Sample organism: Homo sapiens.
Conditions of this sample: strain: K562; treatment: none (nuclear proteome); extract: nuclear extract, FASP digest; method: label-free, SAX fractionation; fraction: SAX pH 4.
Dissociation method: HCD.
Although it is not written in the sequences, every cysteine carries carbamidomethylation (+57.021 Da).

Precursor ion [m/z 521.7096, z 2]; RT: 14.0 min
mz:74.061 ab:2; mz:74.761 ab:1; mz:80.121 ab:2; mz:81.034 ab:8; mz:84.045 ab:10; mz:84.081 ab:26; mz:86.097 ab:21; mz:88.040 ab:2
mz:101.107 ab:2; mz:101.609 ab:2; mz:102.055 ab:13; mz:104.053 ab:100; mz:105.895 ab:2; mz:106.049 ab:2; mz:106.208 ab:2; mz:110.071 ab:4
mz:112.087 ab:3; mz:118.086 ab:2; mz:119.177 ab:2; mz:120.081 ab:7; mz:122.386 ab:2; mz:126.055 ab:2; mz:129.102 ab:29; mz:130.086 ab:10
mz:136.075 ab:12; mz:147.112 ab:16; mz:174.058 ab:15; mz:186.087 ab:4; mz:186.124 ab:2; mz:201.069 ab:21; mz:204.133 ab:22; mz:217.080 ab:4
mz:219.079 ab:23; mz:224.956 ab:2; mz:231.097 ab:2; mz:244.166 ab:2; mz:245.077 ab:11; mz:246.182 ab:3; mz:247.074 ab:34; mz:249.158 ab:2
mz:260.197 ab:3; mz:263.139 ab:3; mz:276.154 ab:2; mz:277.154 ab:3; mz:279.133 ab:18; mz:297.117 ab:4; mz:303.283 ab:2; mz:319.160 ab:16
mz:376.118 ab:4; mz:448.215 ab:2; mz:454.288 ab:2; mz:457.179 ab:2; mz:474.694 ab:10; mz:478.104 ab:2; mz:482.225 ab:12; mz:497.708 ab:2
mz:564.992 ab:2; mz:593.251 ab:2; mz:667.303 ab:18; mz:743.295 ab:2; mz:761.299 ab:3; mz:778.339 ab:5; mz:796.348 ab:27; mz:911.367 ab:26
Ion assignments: y_1+ (147.112); y_2+ (204.133); y_3+ (319.160); y_4+ (482.225); y_6+ (667.303); y_7+ (796.348); y_8+ (911.367); b_2+ (247.074); b_3+ (376.118); y_1-H2O+ (129.102); y_1-NH3+ (130.086); y_2-H2O+ (186.124); y_5-NH3+ (593.251); y_7-H2O+ (778.339); a_2+ (219.079); GQ internal (186.087); DE-CO internal (217.080); DE internal (245.077); imm E-H2O (84.045); imm K-NH3 (84.081); imm D (88.040); imm K (101.107); imm E (102.055); imm M (104.053); imm Y (136.075)
Proposed peptide: MDEGQYDGK
Reliability: 99%
Mass error: -2.6 ppm
Matched intensity: 72%
Bond coverage: 7 of 8
Neutral mass: 1041.405 Da